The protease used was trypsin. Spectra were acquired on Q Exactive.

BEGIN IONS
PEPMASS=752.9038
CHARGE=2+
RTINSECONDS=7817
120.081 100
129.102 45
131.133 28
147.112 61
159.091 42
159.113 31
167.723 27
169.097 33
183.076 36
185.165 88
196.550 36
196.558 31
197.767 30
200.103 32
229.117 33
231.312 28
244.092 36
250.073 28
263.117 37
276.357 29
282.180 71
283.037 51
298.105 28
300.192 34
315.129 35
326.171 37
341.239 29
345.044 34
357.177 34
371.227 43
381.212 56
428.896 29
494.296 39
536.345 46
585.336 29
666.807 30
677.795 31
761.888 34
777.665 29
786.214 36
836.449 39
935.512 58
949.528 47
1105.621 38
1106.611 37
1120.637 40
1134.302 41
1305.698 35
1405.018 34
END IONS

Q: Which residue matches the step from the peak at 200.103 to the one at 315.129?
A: The residue matching the gap of 115.026 is aspartate (D), residue mass 115.027.

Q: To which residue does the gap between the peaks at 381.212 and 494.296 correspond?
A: Here the gap is 113.084, a match for leucine or isoleucine (L/I) with its residue mass of 113.084.

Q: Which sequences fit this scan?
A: AQDAGLLQDVISFK
Certainty: 99%

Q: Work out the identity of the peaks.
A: {"immonium F": 120.081, "y(1)+": 147.112, "y(3)+": 381.212, "y(8)+": 949.528, "y(1)-H2O+": 129.102, "y(7)+": 836.449, "y(4)+": 494.296, "DAG internal": 244.092, "b(2)-NH3+": 183.076, "b(3)+": 315.129, "y(12)+": 1305.698, "LQD internal": 357.177, "b(2)+": 200.103, "b(3)-NH3+": 298.105}
Further peaks fit a co-eluting peptide: VSLVAVDNAVYLLK, charge 2, m/z 752.44; its peaks: b(3)+ 300.192, y(4)+ 536.345, y(8)+ 935.512, y(10)+ 1105.621